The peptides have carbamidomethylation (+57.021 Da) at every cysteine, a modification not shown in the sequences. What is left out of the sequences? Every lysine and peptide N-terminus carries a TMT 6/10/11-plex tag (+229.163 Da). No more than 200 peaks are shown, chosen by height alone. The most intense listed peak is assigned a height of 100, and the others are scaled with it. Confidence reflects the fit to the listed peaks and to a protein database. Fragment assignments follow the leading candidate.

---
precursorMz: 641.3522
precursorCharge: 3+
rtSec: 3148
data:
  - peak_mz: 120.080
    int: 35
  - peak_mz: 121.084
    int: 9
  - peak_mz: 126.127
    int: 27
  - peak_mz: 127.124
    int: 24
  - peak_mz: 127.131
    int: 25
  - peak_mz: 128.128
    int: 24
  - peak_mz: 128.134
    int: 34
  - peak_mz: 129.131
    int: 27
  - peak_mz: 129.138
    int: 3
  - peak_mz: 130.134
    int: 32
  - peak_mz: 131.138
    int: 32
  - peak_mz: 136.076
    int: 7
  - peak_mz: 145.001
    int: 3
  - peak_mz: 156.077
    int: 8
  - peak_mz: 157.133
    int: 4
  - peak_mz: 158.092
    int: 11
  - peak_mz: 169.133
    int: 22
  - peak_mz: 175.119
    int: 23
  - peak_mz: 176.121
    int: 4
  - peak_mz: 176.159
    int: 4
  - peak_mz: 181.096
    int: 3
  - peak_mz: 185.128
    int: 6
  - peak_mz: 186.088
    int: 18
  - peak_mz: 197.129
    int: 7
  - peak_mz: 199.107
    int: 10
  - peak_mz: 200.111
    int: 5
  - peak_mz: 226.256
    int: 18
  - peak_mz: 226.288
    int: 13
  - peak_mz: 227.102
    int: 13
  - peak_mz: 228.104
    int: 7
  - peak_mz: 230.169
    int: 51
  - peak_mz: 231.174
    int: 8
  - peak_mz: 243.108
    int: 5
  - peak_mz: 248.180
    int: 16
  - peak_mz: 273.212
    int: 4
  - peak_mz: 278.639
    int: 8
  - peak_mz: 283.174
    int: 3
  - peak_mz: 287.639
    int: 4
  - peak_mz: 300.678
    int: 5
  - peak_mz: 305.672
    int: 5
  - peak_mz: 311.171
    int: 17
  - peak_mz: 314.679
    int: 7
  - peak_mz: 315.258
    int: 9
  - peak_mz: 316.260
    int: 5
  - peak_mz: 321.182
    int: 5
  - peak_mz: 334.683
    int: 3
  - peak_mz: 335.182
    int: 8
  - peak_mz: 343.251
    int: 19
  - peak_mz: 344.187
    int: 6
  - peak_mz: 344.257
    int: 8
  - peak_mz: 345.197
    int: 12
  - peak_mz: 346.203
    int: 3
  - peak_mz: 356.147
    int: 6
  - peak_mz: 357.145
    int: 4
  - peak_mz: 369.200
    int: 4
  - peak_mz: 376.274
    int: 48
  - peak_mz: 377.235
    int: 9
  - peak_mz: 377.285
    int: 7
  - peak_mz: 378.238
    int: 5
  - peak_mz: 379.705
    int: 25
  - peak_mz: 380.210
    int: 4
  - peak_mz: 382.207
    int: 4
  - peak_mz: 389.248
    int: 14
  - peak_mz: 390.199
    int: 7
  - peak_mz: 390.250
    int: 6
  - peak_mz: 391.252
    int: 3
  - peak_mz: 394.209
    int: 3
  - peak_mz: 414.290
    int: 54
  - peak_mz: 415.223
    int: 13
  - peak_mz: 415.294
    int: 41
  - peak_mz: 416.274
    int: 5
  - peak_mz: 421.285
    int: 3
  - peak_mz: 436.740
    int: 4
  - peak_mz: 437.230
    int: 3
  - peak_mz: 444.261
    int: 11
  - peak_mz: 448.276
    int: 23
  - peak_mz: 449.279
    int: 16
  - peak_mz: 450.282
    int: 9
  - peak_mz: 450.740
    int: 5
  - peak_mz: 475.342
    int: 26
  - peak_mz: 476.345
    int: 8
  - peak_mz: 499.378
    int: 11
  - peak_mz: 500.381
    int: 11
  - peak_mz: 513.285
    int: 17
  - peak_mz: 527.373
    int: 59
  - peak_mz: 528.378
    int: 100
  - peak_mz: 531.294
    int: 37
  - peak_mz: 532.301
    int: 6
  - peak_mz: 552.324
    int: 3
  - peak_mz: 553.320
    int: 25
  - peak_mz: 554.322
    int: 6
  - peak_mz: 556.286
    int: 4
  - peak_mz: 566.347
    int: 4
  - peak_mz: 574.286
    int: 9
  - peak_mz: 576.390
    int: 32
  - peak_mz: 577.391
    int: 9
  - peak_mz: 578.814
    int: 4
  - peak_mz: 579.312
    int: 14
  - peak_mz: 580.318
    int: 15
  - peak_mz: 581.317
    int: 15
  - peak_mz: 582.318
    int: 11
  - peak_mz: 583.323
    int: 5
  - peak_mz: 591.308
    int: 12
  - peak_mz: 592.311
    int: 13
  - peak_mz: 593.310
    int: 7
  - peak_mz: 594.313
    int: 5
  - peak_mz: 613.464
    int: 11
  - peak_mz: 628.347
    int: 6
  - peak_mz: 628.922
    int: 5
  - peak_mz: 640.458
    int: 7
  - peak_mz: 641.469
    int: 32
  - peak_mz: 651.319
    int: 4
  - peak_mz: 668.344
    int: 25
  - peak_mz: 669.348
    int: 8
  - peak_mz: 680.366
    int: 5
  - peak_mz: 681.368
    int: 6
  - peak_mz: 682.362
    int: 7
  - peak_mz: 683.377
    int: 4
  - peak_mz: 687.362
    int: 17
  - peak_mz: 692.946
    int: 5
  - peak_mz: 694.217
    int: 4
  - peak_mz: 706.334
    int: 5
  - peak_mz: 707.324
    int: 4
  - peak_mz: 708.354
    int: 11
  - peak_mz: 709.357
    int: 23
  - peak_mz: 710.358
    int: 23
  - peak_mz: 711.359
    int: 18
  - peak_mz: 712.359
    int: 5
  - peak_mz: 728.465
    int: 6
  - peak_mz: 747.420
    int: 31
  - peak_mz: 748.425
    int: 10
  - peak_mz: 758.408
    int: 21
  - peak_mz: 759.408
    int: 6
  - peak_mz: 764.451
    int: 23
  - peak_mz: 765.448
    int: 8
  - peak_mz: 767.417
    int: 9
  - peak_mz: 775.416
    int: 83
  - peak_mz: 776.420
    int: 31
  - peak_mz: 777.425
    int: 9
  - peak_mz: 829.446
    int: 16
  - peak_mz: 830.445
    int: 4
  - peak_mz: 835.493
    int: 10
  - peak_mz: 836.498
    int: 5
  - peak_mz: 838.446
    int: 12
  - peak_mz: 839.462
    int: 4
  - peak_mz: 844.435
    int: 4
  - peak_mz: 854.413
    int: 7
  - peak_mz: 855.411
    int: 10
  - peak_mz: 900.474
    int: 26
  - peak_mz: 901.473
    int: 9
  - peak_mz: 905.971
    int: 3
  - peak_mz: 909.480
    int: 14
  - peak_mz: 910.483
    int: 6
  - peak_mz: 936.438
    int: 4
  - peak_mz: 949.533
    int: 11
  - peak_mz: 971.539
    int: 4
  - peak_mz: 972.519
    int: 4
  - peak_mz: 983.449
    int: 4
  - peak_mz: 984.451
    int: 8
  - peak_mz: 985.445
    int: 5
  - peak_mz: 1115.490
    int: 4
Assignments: 230.169 is whole tag, 128.134 is reporter ion, 130.134 is reporter ion, 131.138 is reporter ion, 129.131 is reporter ion, 126.127 is reporter ion, 900.474 is b7, 553.320 is y5, 127.131 is reporter ion, 668.344 is y6, 128.128 is reporter ion, 127.124 is reporter ion, 175.119 is y1, 758.408 is b5, 687.362 is b4, 829.446 is b6, 909.480 is y9, 838.446 is y8, 158.092 is y1-NH3, 574.286 is b3, 767.417 is y7, 901.473 is b7 isotope, 231.174 is whole tag isotope, 669.348 is y6 isotope, 390.199 is b1, 554.322 is y5 isotope, 759.408 is b5 isotope, 910.483 is y9 isotope, 651.319 is y6-NH3, 830.445 is b6 isotope, 369.200 is y3, 176.121 is y1 isotope, 334.683 is y6++, 129.138 is reporter ion
Proposed sequence: CPSIAAAIAAVN[Deamidated]ALHGR (confidence 0.99)
Modified residues: deamidation on N12
Molecular formula: C80[13C]4H141N24[15N]O24S
Theoretical neutral mass: 1921.0407 Da
Cleavages seen: 13 of 16
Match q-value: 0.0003
Protein's organism: Homo sapiens
Observed mass: 1921.035 Da

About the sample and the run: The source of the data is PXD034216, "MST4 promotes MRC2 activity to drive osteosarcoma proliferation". The analysed material came from Homo sapiens. Sample conditions: strain: SaOS-2; material: osteosarcoma cells; tmt mix: MST4 overexpression and empty vector control, three replicates each. Peptides were produced with trypsin as the protease. Fragment spectra were generated by HCD and measured on Orbitrap Fusion.